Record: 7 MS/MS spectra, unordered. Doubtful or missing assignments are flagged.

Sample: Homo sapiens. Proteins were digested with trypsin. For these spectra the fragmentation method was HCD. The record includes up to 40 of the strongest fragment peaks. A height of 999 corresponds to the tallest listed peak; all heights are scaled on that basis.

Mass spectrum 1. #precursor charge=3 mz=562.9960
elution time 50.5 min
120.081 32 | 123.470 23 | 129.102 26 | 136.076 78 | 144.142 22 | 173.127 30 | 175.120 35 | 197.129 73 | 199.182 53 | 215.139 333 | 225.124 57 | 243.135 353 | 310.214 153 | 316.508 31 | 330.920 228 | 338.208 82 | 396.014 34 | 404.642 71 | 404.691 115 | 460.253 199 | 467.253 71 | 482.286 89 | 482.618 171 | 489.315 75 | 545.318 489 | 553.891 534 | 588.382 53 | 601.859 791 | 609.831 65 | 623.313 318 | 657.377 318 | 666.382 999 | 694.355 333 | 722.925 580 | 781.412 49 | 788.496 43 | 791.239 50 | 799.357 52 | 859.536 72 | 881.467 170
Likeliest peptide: ELIELTEASLVSVRK
Match probability: 0.99
Formula: C74H131N19O25
Protein: Zinc finger CCCH-type with G patch domain-containing protein (ZGPAT, Q8N5A5)
Order not fixed by the main ion series: E1-L2, T6-E7, S9-L10, S12-K15
Matched peaks:
y1-H2O 129.102
a2 215.139
b2-H2O 225.124
b2 243.135
b3-H2O 338.208
b4-H2O 467.253
y13+++ 482.286
y4 489.315
y10++ 545.318
y5 588.382
y11++ 601.859
y12-H2O++ 657.377
y12++ 666.382
y13++ 722.925
y7 788.496
y8 859.536
b8-H2O 881.467

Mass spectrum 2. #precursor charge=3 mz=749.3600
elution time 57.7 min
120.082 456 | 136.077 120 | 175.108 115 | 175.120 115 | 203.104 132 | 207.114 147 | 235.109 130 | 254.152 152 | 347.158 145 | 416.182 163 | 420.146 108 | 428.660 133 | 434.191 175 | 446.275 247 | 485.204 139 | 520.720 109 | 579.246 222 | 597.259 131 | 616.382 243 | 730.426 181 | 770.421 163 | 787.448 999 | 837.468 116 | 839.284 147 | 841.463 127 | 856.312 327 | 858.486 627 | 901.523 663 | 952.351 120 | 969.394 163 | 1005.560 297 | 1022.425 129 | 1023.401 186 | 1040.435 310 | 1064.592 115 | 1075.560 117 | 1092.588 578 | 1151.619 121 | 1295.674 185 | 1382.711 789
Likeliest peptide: [Gln->pyro-Glu]-QSGEDNQDLAISFAGNGLSALR
Match probability: 0.90
Formula: C94H148N28O36
Protein: Defensin alpha 5 (DEFA5, Q01523)
Order not fixed by the main ion series: Q1-I11, G17-L18, S19-L21
Matched peaks:
Imm-F 120.082
y1 175.120
internal-SF-CO 207.114
internal-SF 235.109
y4 446.275
y6 616.382
y7 730.426
y8-NH3 770.421
y8 787.448
b8-H2O 839.284
y9-NH3 841.463
y9 858.486
y10 1005.560
b10-H2O 1023.401
y11-NH3 1075.560
y11 1092.588

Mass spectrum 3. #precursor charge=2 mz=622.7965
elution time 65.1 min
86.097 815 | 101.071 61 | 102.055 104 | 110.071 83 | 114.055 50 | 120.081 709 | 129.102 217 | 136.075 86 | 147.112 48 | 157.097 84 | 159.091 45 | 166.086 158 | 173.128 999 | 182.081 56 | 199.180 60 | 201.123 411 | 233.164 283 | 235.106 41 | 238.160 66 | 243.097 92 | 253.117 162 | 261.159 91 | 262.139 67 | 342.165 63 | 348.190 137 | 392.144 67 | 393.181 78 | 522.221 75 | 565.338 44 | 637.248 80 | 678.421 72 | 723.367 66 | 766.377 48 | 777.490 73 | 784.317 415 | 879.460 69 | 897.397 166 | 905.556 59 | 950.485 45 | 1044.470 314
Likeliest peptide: SIFIFDEMDK
Match probability: 0.65
Other possibilities: SLFLFDEMDK, probability 0.30
Mass alone cannot separate the I and L versions.
Matched peaks for the first candidate:
Imm-L/I 86.097
Imm-E 102.055
Imm-F 120.081
y1-H2O 129.102
y1 147.112
a2 173.128
b2 201.123
internal-IF-CO 233.164
internal-IF 261.159
y2 262.139
b3 348.190
internal-FDE 392.144
y3 393.181
y4 522.221
y5 637.248
b6 723.367
y6 784.317
y7 897.397
y8 1044.470

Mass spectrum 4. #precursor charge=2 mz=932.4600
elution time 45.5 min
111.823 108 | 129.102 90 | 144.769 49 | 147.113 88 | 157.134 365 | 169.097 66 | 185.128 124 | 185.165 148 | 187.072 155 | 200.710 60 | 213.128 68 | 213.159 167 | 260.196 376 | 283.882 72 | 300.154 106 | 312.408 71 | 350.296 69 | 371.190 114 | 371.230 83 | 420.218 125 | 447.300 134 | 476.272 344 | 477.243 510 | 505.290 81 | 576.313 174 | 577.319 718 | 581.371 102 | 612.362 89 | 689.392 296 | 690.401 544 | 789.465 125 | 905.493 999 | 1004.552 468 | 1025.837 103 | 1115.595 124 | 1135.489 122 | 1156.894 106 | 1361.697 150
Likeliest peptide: AIGEMDNQVSQLTSELK selected as M+1
Match probability: 0.90
Formula: C77H131N21O30S
Protein: Collectin-11 (COLEC11, Q9BWP8)
Order not fixed by the main ion series: A1-I2, G3-E4, D6-Q8, S10-Q11, S14-E15
Matched peaks:
y1-H2O 129.102
y1 147.113
a2 157.134
b2 185.128
internal-GE 187.072
y2 260.196
internal-IGE 300.154
b4 371.190
y3-H2O 371.230
y4 476.272
y5 577.319
y6 690.401
y8 905.493
y9 1004.552
y10-NH3 1115.595
y12 1361.697

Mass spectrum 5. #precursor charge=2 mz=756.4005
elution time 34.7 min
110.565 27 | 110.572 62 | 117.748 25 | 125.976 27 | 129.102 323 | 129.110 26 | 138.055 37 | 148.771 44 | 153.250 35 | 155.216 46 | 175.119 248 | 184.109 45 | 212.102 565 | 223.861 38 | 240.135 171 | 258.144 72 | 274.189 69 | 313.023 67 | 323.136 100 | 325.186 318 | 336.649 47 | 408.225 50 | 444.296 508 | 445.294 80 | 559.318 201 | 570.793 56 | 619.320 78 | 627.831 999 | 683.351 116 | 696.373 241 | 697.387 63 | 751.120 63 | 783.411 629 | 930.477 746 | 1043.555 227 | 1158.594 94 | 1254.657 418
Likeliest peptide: KEPNLFSHDAVVR
Match probability: 0.99
Formula: C67H106N20O20
Protein: Proto-oncogene c-Rel (REL, Q04864)
Order not fixed by the main ion series: K1-E2, P3-N4, A10-V11
Matched peaks:
y1 175.119
internal-PN-CO 184.109
internal-PN 212.102
b2-H2O 240.135
b2 258.144
y2 274.189
internal-PNL 325.186
y4 444.296
y5 559.318
y10-NH3++ 570.793
y11-NH3++ 619.320
y11++ 627.831
y12-H2O++ 683.351
y6 696.373
y7 783.411
y8 930.477
y9 1043.555
y11 1254.657

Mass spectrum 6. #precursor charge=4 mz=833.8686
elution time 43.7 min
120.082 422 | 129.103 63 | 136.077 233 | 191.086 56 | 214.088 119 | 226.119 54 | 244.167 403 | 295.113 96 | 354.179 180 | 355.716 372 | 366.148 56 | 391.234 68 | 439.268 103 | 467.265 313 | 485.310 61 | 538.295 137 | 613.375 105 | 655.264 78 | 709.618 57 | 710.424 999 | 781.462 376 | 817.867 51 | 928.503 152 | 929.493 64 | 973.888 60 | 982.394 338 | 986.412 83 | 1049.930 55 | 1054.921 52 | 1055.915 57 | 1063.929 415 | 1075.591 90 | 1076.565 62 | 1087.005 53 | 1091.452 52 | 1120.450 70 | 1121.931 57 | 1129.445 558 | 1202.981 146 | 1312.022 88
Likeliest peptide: APDTNKEDDSKDNDSESDYMFM[Oxidation]APGAGAIPK
Match probability: 0.90
Formula: C138H210N36O56S2
Protein: Insulin receptor substrate 4 (IRS4, O14654)
Order not fixed by the main ion series: A1-D9, S10-D18, G25-A26, G27-I29, P30-K31
Matched peaks:
Imm-F 120.082
y1-H2O 129.103
Imm-Y 136.077
internal-APG 226.119
y2 244.167
internal-YM 295.113
internal-PGAGA 354.179
y8++ 355.716
internal-FM[Oxidation]A 366.148
y9++ 391.234
internal-PGAGAI 467.265
y5 485.310
y7 613.375
b18+++ 655.264
b19+++ 709.618
y8 710.424
y9 781.462
precursor-CH4SO++++ 817.867
y10 928.503
b18++ 982.394
b9 986.412
b19-H2O++ 1054.921
b19++ 1063.929
b20-H2O++ 1120.450
b20++ 1129.445
b21++ 1202.981
b23++ 1312.022

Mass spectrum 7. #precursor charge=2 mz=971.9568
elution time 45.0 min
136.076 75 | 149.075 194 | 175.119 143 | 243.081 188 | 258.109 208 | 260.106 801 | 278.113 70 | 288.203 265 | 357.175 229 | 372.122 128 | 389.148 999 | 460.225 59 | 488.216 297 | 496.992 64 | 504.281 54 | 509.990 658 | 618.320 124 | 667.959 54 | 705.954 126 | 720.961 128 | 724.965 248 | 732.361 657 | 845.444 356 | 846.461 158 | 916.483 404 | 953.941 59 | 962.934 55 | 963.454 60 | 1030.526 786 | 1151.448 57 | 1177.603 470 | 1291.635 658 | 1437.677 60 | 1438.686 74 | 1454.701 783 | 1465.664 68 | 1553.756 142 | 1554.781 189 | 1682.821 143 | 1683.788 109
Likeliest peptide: MQEVYNFNAINNSEIR selected as M+1
Match probability: 0.90
Formula: C83H128N24O28S
Protein: Leukotriene A-4 hydrolase (LTA4H, P09960)
Order not fixed by the main ion series: M1-Q2, S13-E14
Matched peaks:
Imm-Y 136.076
y1 175.119
b2-NH3 243.081
internal-QE 258.109
b2 260.106
internal-YN 278.113
y2 288.203
internal-QEV 357.175
b3-NH3 372.122
b3 389.148
a4 460.225
b4 488.216
y4 504.281
y5 618.320
y6 732.361
y7 845.444
y8 916.483
y9 1030.526
y10 1177.603
y11 1291.635
y12-NH3 1437.677
y12-NH3 iso1 1438.686
y12 1454.701
y13 1553.756
y14 1682.821